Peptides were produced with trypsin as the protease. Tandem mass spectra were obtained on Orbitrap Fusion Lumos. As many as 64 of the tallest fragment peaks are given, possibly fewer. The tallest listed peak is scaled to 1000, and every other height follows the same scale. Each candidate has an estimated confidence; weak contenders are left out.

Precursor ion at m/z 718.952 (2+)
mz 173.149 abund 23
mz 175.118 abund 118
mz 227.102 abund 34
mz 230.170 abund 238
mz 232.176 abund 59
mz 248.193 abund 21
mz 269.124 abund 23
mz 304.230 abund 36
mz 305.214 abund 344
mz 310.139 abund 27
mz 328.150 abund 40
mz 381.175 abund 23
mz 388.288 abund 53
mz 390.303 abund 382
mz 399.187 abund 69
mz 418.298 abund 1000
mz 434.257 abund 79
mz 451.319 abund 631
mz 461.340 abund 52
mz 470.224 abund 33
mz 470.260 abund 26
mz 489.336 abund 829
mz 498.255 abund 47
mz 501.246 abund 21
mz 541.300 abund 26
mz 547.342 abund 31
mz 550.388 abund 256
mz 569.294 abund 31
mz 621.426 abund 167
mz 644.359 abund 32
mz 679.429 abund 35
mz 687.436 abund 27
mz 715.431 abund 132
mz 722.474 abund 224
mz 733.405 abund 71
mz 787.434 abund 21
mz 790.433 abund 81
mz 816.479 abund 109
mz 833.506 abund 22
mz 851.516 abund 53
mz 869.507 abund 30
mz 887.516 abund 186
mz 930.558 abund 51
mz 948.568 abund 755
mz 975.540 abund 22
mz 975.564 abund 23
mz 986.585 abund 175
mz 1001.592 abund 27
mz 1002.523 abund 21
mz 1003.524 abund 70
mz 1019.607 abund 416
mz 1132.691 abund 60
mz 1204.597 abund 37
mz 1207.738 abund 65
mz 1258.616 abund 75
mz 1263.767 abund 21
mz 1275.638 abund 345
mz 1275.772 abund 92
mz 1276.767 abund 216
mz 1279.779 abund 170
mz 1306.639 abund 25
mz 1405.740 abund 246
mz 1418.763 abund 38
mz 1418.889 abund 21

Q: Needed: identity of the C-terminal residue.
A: Lysine, symbol K.

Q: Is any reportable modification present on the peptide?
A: Yes, it carries a TMTpro tag on the N-terminus and a TMTpro tag on K8.

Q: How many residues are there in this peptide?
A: It has 8 residues.

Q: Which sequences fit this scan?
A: (+304.21)-IAPETAVK(+304.21) (99%)

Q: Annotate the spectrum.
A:
227.102 internal-PE
305.214 tag ion
310.139 internal-PET-H2O
328.150 internal-PET
390.303 a1
399.187 internal-APET
418.298 b1
451.319 y1
461.340 a2
489.336 b2
498.255 internal-PETAV
550.388 y2
621.426 y3
687.436 a4
715.431 b4
722.474 y4
816.479 b5
833.506 y5-H2O
851.516 y5
869.507 b6-H2O
887.516 b6
930.558 y6-H2O
948.568 y6
986.585 b7
1001.592 y7-H2O
1019.607 y7

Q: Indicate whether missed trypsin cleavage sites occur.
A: Zero missed sites.

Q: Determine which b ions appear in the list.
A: b1, b2, b4, b5, b6 and b7.